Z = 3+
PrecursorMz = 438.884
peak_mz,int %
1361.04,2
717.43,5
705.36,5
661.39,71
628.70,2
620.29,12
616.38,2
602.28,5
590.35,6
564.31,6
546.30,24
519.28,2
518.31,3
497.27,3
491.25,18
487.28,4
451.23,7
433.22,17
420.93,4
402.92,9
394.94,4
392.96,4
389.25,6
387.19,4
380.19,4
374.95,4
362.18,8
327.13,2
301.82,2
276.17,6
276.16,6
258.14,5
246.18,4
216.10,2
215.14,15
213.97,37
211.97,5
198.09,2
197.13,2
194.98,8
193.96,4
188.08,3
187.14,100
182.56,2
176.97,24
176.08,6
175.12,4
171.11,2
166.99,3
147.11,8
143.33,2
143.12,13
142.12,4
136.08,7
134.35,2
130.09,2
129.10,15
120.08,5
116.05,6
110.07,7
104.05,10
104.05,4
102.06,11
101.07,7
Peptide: ELHALMESQEK [firm]
Modifications: none; Elemental formula: C55H91N15O20S; Monoisotopic mass: 1313.6286 Da; Bonds covered: 7 of 10; Species: Synechocystis sp.
Ion assignments: y1 = 147.11, y2 = 276.16, y4 = 491.25, y5 = 620.29, b3 = 380.19, b4 = 451.23, b5 = 564.31, y1-H2O = 129.10, y1-NH3 = 130.09, y2-H2O = 258.14, y3-NH3 = 387.19, y5-H2O = 602.28, b3-H2O = 362.18, b4-H2O = 433.22, b5-H2O = 546.30, a1 = 102.06, a2 = 215.14, imm. Q = 101.07, imm. M = 104.05, imm. H = 110.07

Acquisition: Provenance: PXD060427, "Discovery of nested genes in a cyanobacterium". The sample comes from Synechocystis sp. PCC 6803. Proteins were subjected to digestion with trypsin. The mass spectrometer was Q Exactive HF. Fragment m/z values are singly charged equivalents where a charge could be assigned, and as recorded otherwise.